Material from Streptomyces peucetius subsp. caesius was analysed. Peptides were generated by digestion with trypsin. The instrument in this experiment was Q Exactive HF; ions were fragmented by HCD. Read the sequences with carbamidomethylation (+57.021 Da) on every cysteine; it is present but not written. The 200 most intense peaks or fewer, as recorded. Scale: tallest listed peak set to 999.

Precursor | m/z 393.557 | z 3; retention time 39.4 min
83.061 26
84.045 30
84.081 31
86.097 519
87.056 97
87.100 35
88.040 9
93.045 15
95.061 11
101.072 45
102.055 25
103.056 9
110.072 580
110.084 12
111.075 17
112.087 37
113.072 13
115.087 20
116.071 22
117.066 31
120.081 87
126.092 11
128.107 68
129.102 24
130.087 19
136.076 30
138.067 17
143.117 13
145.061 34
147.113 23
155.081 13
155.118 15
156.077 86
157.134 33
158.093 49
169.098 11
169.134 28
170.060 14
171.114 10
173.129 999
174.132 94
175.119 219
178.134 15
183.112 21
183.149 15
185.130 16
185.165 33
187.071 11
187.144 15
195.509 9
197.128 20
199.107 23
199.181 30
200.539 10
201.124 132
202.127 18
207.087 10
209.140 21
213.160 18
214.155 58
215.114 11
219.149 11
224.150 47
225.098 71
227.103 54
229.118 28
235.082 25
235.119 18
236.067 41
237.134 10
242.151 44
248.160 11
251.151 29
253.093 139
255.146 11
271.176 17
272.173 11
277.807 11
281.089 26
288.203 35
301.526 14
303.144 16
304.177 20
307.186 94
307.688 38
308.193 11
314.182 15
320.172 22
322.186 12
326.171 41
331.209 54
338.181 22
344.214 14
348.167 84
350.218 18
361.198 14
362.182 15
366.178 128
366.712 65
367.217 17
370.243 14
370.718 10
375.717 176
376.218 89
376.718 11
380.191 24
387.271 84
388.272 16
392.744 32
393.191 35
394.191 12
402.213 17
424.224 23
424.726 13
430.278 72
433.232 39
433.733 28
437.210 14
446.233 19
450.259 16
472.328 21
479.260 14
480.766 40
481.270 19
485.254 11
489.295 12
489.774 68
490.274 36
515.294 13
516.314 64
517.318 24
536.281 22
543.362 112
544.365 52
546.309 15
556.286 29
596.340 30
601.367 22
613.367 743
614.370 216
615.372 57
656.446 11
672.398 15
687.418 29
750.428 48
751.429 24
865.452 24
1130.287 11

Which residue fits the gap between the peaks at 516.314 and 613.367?
gap=97.053; residue=proline (P); residue mass=97.053

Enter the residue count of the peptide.
Its length is 10 residues.

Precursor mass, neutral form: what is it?
Computed: 1177.649 Da. Method: (m/z − 1.00728) × 3.

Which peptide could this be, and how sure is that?
SLLDHPEVLR
Chance of being right: 0.99

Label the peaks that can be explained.
y1 175.12
y2 288.20
y3 387.27
y4 516.31
y5 613.37
y5^2 307.19
y6 750.43
y6^2 375.72
y7 865.45
y7^2 433.23
y8^2 489.77
y9^2 546.31
b2 201.12
b8^2 446.23
y1-17 158.09
y2-17 271.18
y3-17 370.24
y5-17 596.34
y6-18^2 366.71
y7-18^2 424.22
y8-18^2 480.77
b2-18 183.11
a2 173.13
int VL-28 185.17
int PE-28 199.11
int VL 213.16
int DH-28 225.10
int PE 227.10
int LD 229.12
int HP 235.12
int DH 253.09
int PEV 326.17
int LDH 366.18
int LLDH 479.26
imm. E-18 84.05
imm. L/I 86.10
imm. D 88.04
imm. E 102.06
imm. H 110.07
imm. R-17 112.09
imm. L/I+i 87.10
imm. H+i 111.08
a2+i 174.13
b2+i 202.13
y5^2+i 307.69
y5^2+2i 308.19
y6-18^2+i 367.22
y6^2+i 376.22
y6^2+2i 376.72
y3+i 388.27
y7-18^2+i 424.73
y7^2+i 433.73
y8-18^2+i 481.27
y8^2+i 490.27
y4+i 517.32
y5+i 614.37
y5+2i 615.37
y6+i 751.43

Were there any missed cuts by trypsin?
No missed cleavages.

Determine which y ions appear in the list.
y1, y2, y3, y4, y5, y6, y7, y8 and y9.

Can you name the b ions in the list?
b2 and b8.